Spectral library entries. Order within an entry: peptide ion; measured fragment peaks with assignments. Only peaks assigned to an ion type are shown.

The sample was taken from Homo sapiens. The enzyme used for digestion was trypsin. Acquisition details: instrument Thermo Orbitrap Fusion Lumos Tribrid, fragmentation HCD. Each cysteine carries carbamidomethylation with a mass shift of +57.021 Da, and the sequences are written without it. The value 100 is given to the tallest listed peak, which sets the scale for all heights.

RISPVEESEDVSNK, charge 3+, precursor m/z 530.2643
907.406; 10 <y8> | 811.432; 16 <b7> | 778.357; 33 <y7> |
691.319; 20 <y6> | 682.390; 64 <b6> | 654.396; 25 <a6> |
562.283; 21 <y5> | 553.346; 76 <b5> | 525.351; 54 <a5> |
454.277; 8 <b4> | 447.256; 19 <y4> | 357.224; 100 <b3> |
348.188; 44 <y3> | 339.214; 22 <b3-H2O> | 332.108; 15 <SED internal> |
284.160; 16 <SPV internal> | 244.128; 8 <y2-NH3> | 129.102; 23 <y1-H2O> |
102.055; 44 <immonium E>
Certainty: confident